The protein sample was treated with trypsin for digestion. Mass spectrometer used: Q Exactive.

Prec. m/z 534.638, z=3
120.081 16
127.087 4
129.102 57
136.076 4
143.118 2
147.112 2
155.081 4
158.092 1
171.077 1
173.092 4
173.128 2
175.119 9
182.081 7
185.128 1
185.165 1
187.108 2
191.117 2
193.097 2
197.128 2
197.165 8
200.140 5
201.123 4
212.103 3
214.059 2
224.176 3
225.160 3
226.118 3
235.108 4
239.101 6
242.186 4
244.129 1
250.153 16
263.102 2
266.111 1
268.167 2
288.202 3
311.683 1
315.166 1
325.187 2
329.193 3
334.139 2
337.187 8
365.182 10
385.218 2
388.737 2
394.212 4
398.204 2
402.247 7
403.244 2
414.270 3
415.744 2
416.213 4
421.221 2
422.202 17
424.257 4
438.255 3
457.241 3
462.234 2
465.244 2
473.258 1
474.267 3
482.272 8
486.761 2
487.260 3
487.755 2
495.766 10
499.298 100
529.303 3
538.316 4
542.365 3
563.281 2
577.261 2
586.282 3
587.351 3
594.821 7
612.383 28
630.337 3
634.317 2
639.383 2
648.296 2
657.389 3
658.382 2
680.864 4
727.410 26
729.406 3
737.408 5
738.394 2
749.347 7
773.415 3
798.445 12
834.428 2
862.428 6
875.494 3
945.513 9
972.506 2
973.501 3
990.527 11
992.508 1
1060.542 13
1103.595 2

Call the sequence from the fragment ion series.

The precursor is at m/z 534.638, its charge is 3+, and its neutral mass is 1600.892 Da.

With water plus a proton (19.018) as the starting point, the y ladder from the C-terminus reads:
y1 175.119: +156.101 = R
y2 288.202: +113.083 = L/I
y3 402.247: +114.045 = N
y4 499.298: +97.051 = P
y5 612.383: +113.085 = L/I
y6 727.410: +115.027 = D
y7 798.445: +71.035 = A
y8 945.513: +147.068 = F
y9 1060.542: +115.029 = D
Last y -> MH+ (whole peptide): 541.36 = a gap (residues unknown)

The b ladder begins at 1.007 (a proton) and is read from the N-terminus:
b2 242.186: +241.179 = perhaps K + L/I (order unknown)
b4 414.270: +172.084 = perhaps A + T (order unknown)
b5 542.365: +128.095 = K
b6 657.389: +115.024 = D
b8 875.494: +218.105 = perhaps A + F (order unknown)
b9 990.527: +115.033 = D

Together the steps give <241.179><172.084>KDFADLPNLR, with each open stretch written as its mass. I and L are not distinguished.

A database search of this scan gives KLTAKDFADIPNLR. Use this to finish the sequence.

- KL: calculated 241.179, observed 241.179
- TA: calculated 172.085, observed 172.084
Its calculated mass is 1600.894 Da, and the precursor gives 1600.892.

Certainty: almost certain
Peaks accounted for:
immonium F: 120.08
int(TA-H2O): 155.08
y_1-NH3: 158.09
int(TA): 173.09
y_1: 175.12
int(AK): 200.14
int(PN): 212.10
b_2-H2O: 224.18
b_2-NH3: 225.16
int(DF-CO): 235.11
b_2: 242.19
int(KD): 244.13
y_4^2: 250.15
int(DF): 263.10
y_2: 288.20
int(AKD): 315.17
int(IPN): 325.19
int(DFA): 334.14
y_3-NH3: 385.22
y_3: 402.25
b_4: 414.27
int(TAKD): 416.21
b_8^2: 438.26
int(AKDF): 462.23
y_8^2: 473.26
y_4-NH3: 482.27
b_9-H2O^2: 486.76
b_9^2: 495.77
y_4: 499.30
b_5: 542.37
y_10^2: 594.82
y_5: 612.38
y_11^2: 630.34
b_6-H2O: 639.38
b_6: 657.39
y_12^2: 680.86
y_6: 727.41
y_13^2: 737.41
y_7: 798.45
b_8: 875.49
y_8: 945.51
b_9-H2O: 972.51
b_9-NH3: 973.50
b_9: 990.53
y_9: 1060.54